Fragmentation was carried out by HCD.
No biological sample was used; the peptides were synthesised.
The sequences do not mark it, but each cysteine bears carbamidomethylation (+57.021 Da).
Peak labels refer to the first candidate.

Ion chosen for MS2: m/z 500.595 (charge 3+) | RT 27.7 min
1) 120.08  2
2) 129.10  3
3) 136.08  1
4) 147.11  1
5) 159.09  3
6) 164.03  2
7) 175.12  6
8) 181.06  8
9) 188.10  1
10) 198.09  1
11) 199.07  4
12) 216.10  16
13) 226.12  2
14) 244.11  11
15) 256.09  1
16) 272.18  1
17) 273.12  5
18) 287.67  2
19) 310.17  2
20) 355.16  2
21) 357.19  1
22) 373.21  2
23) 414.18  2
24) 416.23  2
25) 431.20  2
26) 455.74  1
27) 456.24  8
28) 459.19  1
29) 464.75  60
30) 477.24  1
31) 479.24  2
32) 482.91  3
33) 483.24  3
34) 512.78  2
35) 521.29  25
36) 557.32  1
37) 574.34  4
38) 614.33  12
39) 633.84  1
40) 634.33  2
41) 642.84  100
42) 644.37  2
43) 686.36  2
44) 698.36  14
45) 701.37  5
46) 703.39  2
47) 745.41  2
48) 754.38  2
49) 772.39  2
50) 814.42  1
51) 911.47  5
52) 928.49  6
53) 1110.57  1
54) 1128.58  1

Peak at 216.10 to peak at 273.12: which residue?
The observed gap, 57.02, agrees with the residue mass of glycine (G), 57.02.

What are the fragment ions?
175.12: y1+ +R, 574.34: y5+, 287.67: y5++, 703.39: y6+ +E, 416.23: y7++ +Q, 928.49: y8+ +P, 464.75: y8++, 521.29: y9++ +L, 614.33: y10++ +W, 642.84: y11++ +G, 216.10: b2+ +SQ, 273.12: b3+ +G, 459.19: b4+ +W, 557.32: y5-NH3+, 686.36: y6-NH3+, 814.42: y7-NH3+, 911.47: y8-NH3+, 455.74: y8-H2O++, 456.24: y8-NH3++, 512.78: y9-NH3++, 633.84: y11-H2O++, 634.33: y11-NH3++, 698.36: y12-NH3++, 198.09: b2-H2O+, 199.07: b2-NH3+, 256.09: b3-NH3+, 188.10: a2+, 431.20: a4+, 226.12: internal-PQ, 244.11: internal-GW, 357.19: internal-GWL, 159.09: Imm-W

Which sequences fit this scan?
  SQGWLPQEGSVRR, probability 99%